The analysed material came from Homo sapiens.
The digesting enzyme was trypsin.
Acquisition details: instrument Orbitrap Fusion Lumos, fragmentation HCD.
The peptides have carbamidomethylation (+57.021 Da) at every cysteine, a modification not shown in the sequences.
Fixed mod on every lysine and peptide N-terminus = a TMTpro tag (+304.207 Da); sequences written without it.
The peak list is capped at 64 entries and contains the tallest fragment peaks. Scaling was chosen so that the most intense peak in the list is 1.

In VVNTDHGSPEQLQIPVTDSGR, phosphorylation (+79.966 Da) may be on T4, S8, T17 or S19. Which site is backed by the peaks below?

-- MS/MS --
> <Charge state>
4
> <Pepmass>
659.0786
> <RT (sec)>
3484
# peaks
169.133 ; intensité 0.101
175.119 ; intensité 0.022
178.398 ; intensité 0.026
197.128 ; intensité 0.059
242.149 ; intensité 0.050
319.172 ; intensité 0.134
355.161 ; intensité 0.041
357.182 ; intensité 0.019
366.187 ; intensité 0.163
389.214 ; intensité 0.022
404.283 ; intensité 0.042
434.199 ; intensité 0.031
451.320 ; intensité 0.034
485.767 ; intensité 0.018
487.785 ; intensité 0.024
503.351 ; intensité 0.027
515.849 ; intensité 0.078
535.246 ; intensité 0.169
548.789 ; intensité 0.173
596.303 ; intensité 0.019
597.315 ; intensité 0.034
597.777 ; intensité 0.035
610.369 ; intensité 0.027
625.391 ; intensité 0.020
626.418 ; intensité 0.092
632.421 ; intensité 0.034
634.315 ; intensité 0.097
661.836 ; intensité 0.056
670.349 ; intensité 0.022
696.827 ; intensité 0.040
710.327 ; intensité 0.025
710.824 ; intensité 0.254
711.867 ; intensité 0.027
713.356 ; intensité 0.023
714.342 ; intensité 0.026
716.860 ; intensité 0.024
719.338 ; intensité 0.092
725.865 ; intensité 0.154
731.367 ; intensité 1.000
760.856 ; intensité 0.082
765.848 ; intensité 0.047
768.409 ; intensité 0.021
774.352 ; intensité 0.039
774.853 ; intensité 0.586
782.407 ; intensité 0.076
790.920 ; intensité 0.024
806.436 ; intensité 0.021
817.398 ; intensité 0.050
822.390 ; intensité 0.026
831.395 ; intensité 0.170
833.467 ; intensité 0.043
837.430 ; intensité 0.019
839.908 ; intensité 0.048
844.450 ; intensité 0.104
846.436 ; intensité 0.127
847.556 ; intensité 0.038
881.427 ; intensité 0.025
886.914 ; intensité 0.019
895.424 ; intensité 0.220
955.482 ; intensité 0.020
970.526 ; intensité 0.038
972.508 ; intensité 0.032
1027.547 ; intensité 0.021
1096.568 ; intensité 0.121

Judged by b5 at 833.467, b6 at 970.526 and b7 at 1027.547, the fit is to S8 and not to T4. b10^2+ at 710.824, y7 at 731.367 and b11^2+ at 774.853 can be matched with the modification on S8, but not with it on T17. Placement on S8 fits b10^2+ at 710.824, y7 at 731.367 and b11^2+ at 774.853; placement on S19 does not. The modification resides on S8; written in full, VVNTDHGS[+79.9663]PEQLQIPVTDSGR.

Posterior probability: 99%
Identified fragments:
169.133: PV-CO internal
175.119: y1
197.128: PV internal
242.149: QL internal
319.172: y3
355.161: PEQ internal
357.182: y7-H2O^2+
366.187: y7^2+
404.283: b1
434.199: y4
485.767: b6^2+
503.351: b2
535.246: y5
548.789: b8-H3PO4^2+
596.303: PEQLQ internal
597.315: b9-H3PO4^2+
597.777: b8^2+
634.315: y6
661.836: b10-H3PO4^2+
710.824: b10^2+
711.867: y13-NH3^2+
713.356: y7-H2O
714.342: y7-NH3
725.865: b11-H3PO4^2+
731.367: y7
765.848: b11-H2O^2+
774.853: b11^2+
782.407: b12-H3PO4^2+
822.390: b12-H2O^2+
831.395: b12^2+
833.467: b5
844.450: y8
846.436: b13-H3PO4^2+
886.914: b13-NH3^2+
895.424: b13^2+
955.482: y9-NH3
970.526: b6
972.508: y9
1027.547: b7
1096.568: b8-H3PO4